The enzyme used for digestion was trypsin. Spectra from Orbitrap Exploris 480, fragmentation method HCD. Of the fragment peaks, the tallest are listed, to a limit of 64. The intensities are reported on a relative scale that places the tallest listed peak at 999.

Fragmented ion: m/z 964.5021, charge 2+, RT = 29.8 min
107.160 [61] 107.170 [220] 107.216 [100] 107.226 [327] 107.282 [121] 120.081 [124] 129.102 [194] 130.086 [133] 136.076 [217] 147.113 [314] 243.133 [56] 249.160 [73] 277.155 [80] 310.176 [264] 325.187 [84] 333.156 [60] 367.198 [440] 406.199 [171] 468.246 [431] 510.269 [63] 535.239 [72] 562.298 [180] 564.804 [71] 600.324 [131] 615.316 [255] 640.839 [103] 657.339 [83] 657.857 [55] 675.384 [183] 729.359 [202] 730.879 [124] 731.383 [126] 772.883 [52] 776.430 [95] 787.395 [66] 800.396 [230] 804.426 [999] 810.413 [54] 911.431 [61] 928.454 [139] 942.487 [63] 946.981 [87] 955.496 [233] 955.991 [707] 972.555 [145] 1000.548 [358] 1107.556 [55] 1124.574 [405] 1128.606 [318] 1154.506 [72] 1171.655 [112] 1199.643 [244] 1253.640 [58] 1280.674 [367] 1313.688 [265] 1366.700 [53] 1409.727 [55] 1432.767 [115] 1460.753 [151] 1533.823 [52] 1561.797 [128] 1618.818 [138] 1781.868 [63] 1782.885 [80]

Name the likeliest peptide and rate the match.
1. RIYELEPVQANFTGYK [0.99]

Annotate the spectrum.
imm. F (120.081) | y1-H2O (129.102) | y1-NH3 (130.086) | imm. Y (136.076) | y1 (147.113) | EL internal (243.133) | IY-CO internal (249.160) | IY internal (277.155) | y2 (310.176) | PVQ internal (325.187) | ANF internal (333.156) | y3 (367.198) | IYE internal (406.199) | y4 (468.246) | PVQAN internal (510.269) | YELE internal (535.239) | b4 (562.298) | b9 2+ (564.804) | b10 2+ (600.324) | y5 (615.316) | PVQANF internal (657.339) | b5 (675.384) | y6 (729.359) | b12 2+ (730.879) | b12 2+ isotope (731.383) | a6 (776.430) | b6-NH3 (787.395) | y7 (800.396) | b6 (804.426) | y8-NH3 (911.431) | y8 (928.454) | precursor-H2O 2+ (955.496) | precursor-NH3 2+ (955.991) | a8 (972.555) | b8 (1000.548) | y10-NH3 (1107.556) | y10 (1124.574) | b9 (1128.606) | a10 (1171.655) | b10 (1199.643) | b11 (1313.688) | y12 (1366.700) | a12 (1432.767) | b12 (1460.753) | b13 (1561.797) | b14 (1618.818)

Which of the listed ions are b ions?
b4, b5, b6, b8, b9, b10, b11, b12, b13 and b14.

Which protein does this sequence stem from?
Cytosol non-specific dipeptidase (Celly_0270, F0RH67, Cellulophaga lytica), residues 191 to 206.

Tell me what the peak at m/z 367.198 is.
m/z 367.198 is due to y3, that is, the last 3 residues (GYK), charge 1+.